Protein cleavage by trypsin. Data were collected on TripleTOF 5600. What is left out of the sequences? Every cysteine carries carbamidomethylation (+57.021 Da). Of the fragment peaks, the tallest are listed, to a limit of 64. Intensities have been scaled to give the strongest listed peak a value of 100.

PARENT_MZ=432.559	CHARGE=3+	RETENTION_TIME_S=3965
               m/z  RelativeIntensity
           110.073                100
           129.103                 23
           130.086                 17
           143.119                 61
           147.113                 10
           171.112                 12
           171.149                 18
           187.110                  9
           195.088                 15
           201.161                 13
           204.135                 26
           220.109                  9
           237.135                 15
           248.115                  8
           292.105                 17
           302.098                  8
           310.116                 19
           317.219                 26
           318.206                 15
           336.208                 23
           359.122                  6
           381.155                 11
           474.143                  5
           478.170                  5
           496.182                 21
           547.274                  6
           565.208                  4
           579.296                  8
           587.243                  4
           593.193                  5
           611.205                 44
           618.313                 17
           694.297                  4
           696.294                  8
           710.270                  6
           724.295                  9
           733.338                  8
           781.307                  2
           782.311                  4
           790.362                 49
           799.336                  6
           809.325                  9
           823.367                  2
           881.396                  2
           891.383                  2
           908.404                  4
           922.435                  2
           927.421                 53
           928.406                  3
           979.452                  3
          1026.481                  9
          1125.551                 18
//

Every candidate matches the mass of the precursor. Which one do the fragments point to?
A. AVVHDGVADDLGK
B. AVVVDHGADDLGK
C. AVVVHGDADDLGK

AVVVHGDADDLGK (C). Count the b and y ions that match: 10 for A, 10 for B and 12 for C.

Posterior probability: 99%
Explained peaks:
- Imm-H, 110.073
- y1-H2O+, 129.103
- y1-NH3+, 130.086
- a2+, 143.119
- y1+, 147.113
- b2+, 171.112
- y2-NH3+, 187.110
- int(HG), 195.088
- y2+, 204.135
- int(VH), 237.135
- int(DAD), 302.098
- int(HGD), 310.116
- y3+, 317.219
- int(GDAD), 359.122
- int(HGDA), 381.155
- y5+, 547.274
- y6+, 618.313
- y7+, 733.338
- y8+, 790.362
- y9+, 927.421
- b10+, 979.452
- y10+, 1026.481
- y11+, 1125.551